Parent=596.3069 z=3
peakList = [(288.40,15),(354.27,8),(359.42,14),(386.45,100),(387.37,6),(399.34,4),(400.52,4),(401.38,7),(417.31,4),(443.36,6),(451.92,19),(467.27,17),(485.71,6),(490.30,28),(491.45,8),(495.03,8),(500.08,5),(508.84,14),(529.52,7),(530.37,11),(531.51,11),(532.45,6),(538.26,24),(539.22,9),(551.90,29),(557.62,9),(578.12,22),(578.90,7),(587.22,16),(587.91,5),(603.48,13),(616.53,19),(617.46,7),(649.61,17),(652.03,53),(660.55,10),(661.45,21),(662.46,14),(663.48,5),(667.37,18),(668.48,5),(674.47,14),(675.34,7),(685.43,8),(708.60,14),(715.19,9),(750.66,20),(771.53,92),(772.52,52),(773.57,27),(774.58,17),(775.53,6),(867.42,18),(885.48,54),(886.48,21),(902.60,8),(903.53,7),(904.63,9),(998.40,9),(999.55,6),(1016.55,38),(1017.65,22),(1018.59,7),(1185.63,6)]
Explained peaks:
| m/z | ion |
|---|---|
| 288.40 | y2+ |
| 354.27 | b3-H2O+ |
| 359.42 | y3+ |
| 386.45 | y7++ |
| 451.92 | y8++ |
| 467.27 | b4-H2O+ |
| 490.30 | y4+ |
| 491.45 | y4+ isotope |
| 508.84 | b9++ |
| 538.26 | b5-H2O+ |
| 539.22 | b5-H2O+ isotope |
| 551.90 | y10++ |
| 557.62 | b10++ |
| 603.48 | y5+ |
| 616.53 | y11++ |
| 649.61 | b12++ |
| 652.03 | y12++ |
| 667.37 | b6-H2O+ |
| 668.48 | b6-H2O+ isotope |
| 674.47 | y6+ |
| 675.34 | y6+ isotope |
| 685.43 | b6+ |
| 708.60 | y13++ |
| 715.19 | b13++ |
| 750.66 | b14++ |
| 771.53 | y7+ |
| 772.52 | y7+ isotope |
| 885.48 | b8+ |
| 886.48 | b8+ isotope |
| 902.60 | y8+ |
| 1016.55 | b9+ |
| 1017.65 | b9+ isotope |
Ranked matches:
* EIELAEAEMPALMALR (0.99)
Modified residues: none | Calculated mass: 1785.9005 Da | Precursor error: -0.9 ppm | Explained intensity: 72% | Precursor neutral mass: 1785.899 Da

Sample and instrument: Organisms in this study: Bathymodiolus thermophilus and Bathymodiolus azoricus. The sample: material: gill tissue. The proteins were cleaved with trypsin. MS2 resolution: low (0.5 m/z tolerance).